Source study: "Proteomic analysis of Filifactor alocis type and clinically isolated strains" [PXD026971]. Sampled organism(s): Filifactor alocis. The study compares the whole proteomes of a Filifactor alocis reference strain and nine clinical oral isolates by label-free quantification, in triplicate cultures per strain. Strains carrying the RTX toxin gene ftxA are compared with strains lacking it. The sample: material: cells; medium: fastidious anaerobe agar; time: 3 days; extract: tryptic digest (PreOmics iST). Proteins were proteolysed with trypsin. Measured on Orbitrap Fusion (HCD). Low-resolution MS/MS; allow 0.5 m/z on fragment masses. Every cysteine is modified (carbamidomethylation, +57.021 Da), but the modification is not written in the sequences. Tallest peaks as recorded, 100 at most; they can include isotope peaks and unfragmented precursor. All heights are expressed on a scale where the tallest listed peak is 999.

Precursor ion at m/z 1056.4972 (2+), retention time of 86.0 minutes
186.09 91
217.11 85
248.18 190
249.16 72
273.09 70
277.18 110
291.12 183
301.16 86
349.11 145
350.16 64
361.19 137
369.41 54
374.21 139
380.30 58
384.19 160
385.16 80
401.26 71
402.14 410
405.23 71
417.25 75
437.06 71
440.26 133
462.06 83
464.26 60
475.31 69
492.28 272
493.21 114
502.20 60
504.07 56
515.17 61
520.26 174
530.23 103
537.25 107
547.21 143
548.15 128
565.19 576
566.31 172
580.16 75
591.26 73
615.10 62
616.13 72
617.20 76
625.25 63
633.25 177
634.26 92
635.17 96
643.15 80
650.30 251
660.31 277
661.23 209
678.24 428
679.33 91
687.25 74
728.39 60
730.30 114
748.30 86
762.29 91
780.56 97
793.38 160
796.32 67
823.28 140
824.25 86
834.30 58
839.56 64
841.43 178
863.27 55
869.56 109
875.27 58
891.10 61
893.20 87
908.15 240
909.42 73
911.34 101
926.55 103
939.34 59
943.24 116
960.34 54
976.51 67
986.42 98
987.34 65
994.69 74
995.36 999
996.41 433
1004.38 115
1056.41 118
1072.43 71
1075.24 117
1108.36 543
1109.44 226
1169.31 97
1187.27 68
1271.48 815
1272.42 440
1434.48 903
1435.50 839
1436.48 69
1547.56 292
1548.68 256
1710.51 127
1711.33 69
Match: TDGQYIYYISDDSVMITK (prob. 0.99)
Modifications: none
Formula: C94H142N20O33S
Share of listed intensity explained: 59%
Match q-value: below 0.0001
Taxon: Filifactor alocis
Measured neutral mass: 2110.980 Da
Identified fragments:
248.18 → y2
361.19 → y3
492.28 → y4
591.26 → y5
793.38 → y7
908.15 → y8
995.36 → y9
1108.36 → y10
1271.48 → y11
1547.56 → y13
1710.51 → y14
217.11 → b2
402.14 → b4
565.19 → b5
841.43 → b7
1004.38 → b8
384.19 → b4-H2O
547.21 → b5-H2O
823.28 → b7-H2O
986.42 → b8-H2O
537.25 → a5
650.30 → a6
976.51 → a8
660.31 → b6-H2O or y6-H2O
678.24 → y6 or b6
1434.48 → y12 or b12
493.21 → y4 iso1
566.31 → b5 iso1
996.41 → y9 iso1
1109.44 → y10 iso1
1272.42 → y11 iso1
1548.68 → y13 iso1
1711.33 → y14 iso1